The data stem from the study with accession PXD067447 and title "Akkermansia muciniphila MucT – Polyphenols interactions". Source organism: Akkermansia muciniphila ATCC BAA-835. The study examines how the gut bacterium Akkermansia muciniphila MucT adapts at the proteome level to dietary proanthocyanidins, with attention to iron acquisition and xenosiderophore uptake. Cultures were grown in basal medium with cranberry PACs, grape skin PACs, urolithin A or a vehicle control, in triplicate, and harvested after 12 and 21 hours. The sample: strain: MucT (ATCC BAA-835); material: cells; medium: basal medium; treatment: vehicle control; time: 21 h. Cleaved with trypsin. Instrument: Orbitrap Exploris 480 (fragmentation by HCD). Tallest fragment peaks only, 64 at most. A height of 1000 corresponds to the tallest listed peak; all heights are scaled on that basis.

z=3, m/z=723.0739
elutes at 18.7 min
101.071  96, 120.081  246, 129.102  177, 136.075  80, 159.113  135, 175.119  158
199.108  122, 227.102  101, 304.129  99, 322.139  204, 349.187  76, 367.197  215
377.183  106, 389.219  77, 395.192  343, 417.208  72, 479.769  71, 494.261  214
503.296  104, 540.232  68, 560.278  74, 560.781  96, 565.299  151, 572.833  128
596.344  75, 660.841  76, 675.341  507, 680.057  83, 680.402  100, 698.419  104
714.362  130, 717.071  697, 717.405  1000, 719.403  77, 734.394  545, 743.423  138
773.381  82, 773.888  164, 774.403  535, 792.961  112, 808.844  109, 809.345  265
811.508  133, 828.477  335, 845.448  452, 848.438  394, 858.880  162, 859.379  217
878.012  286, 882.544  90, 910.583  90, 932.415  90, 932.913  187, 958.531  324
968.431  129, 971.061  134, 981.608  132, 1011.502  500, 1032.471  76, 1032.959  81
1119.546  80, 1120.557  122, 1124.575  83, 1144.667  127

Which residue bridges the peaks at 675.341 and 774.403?
The step is 99.062; valine (V) has residue mass 99.068 and matches it.

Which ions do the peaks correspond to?
175.12: y1 +R
503.30: y4 +EAK
675.34: y6 +GD
774.40: y7 +V
845.45: y8 +A
958.53: y9 +L
479.77: y9(2+)
743.42: y14(2+)
792.96: y15(2+) +V
828.48: y16(2+) +A
878.01: y17(2+) +V
971.06: y19(2+) +SV
680.06: y20(3+) +P
227.10: b2 +EP
395.19: b4-H2O
494.26: b5-H2O
565.30: b6-H2O
596.34: b12-H2O(2+)
199.11: a2
717.07: precursor-H2O(3+)
717.41: precursor-NH3(3+)

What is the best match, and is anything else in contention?
#1 EPSVVAVKGDKVLAVGDEAKR, probability 0.99